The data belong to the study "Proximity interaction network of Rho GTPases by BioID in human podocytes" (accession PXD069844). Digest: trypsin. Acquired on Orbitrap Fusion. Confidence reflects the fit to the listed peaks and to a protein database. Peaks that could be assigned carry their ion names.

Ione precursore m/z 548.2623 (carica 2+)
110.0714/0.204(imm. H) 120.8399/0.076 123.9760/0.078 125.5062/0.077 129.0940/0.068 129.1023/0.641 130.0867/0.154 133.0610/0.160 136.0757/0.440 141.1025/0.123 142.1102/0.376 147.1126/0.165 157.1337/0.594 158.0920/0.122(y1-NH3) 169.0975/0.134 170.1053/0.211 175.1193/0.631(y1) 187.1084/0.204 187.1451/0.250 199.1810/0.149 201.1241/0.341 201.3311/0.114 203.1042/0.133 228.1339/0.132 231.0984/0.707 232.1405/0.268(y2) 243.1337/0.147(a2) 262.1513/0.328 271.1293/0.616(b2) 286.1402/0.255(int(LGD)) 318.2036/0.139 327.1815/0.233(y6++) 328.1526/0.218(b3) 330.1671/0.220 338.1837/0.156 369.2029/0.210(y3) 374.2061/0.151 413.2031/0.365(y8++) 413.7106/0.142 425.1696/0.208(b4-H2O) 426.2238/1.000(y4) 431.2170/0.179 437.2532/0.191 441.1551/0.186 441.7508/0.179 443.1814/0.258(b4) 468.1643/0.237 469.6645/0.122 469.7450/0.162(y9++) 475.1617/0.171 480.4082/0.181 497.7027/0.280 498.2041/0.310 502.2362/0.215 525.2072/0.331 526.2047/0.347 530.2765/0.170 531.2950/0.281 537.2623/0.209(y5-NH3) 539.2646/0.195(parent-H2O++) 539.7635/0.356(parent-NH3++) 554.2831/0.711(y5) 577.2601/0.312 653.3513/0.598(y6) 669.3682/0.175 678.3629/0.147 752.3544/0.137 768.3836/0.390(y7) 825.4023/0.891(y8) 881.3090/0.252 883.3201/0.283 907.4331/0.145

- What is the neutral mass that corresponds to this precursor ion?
  Multiplying (m/z − 1.00728) by 2 gives a neutral mass of 1094.510 Da.

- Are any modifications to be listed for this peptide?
  Yes. To be listed: formylation on the N-terminus.

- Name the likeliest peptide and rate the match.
  (+27.99)-ELGDVQGHGR (90%)

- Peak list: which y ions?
  y1, y2, y3, y4, y5, y6, y7, y8 and y9.

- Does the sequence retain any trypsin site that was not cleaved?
  Zero missed sites.